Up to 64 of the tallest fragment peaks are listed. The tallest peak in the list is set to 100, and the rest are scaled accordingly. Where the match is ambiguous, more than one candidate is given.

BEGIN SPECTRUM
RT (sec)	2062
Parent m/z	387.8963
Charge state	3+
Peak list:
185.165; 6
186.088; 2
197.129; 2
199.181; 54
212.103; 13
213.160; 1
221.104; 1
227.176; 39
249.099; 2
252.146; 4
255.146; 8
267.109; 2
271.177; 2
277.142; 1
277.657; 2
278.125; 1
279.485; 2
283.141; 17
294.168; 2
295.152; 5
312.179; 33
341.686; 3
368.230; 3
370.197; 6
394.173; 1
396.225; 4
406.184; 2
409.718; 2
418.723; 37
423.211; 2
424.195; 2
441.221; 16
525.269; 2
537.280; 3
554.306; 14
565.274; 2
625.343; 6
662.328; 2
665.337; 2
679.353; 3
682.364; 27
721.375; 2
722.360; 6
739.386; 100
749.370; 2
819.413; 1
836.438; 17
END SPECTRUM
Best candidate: ILVPGGAIEHR (99%)
Calculated monoisotopic mass: 1160.6666 Da | Error: +0.4 ppm | Explained intensity: 93% | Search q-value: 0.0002 | Species: Chlorobaculum tepidum | Residues whose order the peaks leave open: H10-R11
Peak identities: 185.165 [internal LV-CO], 186.088 [internal GGA], 197.129 [internal VP], 199.181 [a2], 212.103 [internal PGG], 213.160 [internal LV], 227.176 [b2], 249.099 [internal EH-H2O], 267.109 [internal EH], 277.657 [y4 2+], 279.485 [y8 3+], 283.141 [internal PGGA], 294.168 [y2-H2O], 295.152 [y2-NH3], 312.179 [y2], 341.686 [y6 2+], 370.197 [y7 2+], 396.225 [internal PGGAI], 409.718 [y8-H2O 2+], 418.723 [y8 2+], 423.211 [y3-H2O], 424.195 [y3-NH3], 441.221 [y3], 525.269 [internal PGGAIE], 537.280 [y4-NH3], 554.306 [y4], 625.343 [y5], 665.337 [y6-NH3], 682.364 [y6], 721.375 [y7-H2O], 722.360 [y7-NH3], 739.386 [y7], 819.413 [y8-NH3], 836.438 [y8]

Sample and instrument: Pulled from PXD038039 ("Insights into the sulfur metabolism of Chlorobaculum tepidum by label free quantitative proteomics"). Species of origin: Chlorobaculum tepidum TLS. Experimental condition: material: extracellular sulfur globules; time: 40 hours post incubation. The digestion used trypsin. Fragmentation type: HCD.